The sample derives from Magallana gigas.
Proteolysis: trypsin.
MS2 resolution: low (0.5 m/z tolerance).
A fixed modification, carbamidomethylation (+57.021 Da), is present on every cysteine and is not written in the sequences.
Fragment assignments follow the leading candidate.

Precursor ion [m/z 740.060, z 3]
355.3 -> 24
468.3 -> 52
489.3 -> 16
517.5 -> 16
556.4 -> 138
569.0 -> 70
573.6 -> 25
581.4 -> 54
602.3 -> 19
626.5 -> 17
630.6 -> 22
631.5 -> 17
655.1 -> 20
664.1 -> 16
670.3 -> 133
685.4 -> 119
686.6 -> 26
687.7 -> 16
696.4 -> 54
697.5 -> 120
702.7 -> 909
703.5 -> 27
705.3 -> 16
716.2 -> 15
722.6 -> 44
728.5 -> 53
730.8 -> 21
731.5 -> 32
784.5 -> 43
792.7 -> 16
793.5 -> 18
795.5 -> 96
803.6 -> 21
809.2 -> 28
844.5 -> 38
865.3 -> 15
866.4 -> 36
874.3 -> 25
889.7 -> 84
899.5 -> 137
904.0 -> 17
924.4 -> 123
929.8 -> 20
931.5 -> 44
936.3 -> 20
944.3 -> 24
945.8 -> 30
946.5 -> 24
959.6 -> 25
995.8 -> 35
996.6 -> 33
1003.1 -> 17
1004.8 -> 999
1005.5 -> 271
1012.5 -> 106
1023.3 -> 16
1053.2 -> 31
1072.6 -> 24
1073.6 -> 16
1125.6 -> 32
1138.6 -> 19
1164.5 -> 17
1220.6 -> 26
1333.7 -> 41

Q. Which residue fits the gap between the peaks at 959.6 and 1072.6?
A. Measured gap 113.0 versus residue mass 113.1: a match to leucine or isoleucine (L/I).

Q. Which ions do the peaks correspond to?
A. 630.6: b10++; 655.1: y11++; 670.3: y16+++; 702.7: y17+++; 809.2: b13++; 844.5: y7+; 959.6: y8+; 1004.8: y16++; 1053.2: y17++; 1072.6: y9+; 1073.6: y9+ M+1

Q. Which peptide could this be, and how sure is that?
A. IPPYYYLHVLDQNLNVTR
Est. probability: 99%